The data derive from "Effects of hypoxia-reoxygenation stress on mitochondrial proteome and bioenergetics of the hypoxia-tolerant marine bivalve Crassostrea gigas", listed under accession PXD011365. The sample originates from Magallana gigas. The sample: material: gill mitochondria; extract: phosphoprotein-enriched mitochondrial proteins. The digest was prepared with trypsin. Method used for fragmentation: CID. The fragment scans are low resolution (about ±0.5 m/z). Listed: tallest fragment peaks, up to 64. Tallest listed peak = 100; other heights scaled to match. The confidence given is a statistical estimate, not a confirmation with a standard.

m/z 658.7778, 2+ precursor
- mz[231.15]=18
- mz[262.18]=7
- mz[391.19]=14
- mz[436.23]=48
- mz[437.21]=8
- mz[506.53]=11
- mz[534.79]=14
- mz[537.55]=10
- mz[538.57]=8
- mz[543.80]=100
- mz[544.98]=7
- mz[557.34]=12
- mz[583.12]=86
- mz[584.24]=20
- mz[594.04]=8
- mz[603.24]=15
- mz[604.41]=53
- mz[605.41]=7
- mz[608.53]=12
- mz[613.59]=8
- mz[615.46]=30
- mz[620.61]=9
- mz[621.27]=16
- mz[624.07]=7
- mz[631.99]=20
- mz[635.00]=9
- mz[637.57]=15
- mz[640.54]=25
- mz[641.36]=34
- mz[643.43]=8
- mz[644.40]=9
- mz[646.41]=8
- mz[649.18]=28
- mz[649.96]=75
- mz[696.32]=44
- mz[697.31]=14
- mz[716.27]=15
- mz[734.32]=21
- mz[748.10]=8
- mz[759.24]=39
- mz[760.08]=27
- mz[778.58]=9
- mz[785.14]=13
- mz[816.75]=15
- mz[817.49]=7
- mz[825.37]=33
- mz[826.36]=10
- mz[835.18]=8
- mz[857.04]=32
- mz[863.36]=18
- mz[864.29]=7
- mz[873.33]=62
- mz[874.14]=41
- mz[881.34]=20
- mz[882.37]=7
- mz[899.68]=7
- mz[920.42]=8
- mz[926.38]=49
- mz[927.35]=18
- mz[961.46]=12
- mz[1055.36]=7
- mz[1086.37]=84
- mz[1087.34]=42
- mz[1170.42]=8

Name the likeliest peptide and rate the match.
TEC[Carbamidomethyl]TELFC[Propionamide]DK (prob. 90%)

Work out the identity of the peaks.
543.80 [y8²⁺] | 583.12 [y4] | 1086.37 [y8] | 649.96 [prec-H2O²⁺] | 926.38 [y7] | 436.23 [y3] | 696.32 [y5] | 1087.34 [y8+i] | 825.37 [y6] | 734.32 [b6] | 881.34 [b7] | 584.24 [y4+i] | 863.36 [b7-H2O] | 927.35 [y7+i] | 231.15 [b2] | 621.27 [b5] | 716.27 [b6-H2O] | 603.24 [b5-H2O] | 391.19 [b3] | 697.31 [y5+i] | 826.36 [y6+i] | 437.21 [y3+i] | 1170.42 [b9] | 864.29 [b7-H2O+i] | 1055.36 [b8] | 882.37 [b7+i] | 262.18 [y2]